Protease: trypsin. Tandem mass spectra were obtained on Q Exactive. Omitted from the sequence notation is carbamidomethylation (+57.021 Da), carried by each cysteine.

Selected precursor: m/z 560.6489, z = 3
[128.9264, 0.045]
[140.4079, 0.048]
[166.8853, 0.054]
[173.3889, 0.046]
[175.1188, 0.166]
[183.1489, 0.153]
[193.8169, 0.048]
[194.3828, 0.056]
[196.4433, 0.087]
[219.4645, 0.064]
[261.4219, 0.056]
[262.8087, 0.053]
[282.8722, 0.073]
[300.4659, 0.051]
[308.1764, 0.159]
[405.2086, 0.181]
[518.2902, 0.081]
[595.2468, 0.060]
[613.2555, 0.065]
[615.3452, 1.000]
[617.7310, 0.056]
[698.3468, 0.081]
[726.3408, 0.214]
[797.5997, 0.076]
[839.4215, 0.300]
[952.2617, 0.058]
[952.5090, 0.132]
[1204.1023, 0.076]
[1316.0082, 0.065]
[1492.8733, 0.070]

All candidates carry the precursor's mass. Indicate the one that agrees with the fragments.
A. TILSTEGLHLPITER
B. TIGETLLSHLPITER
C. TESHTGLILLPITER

TESHTGLILLPITER, option C. The matched b and y ions number 6 for A, 6 for B and 9 for C.

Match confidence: almost certain, 99%
Fragment assignments: 175.1188 [y1], 405.2086 [y3], 518.2902 [y4], 615.3452 [y5], 308.1764 [y5^2], 613.2555 [b6], 726.3408 [b7], 839.4215 [b8], 952.5090 [b9], 595.2468 [b6-18], 698.3468 [a7]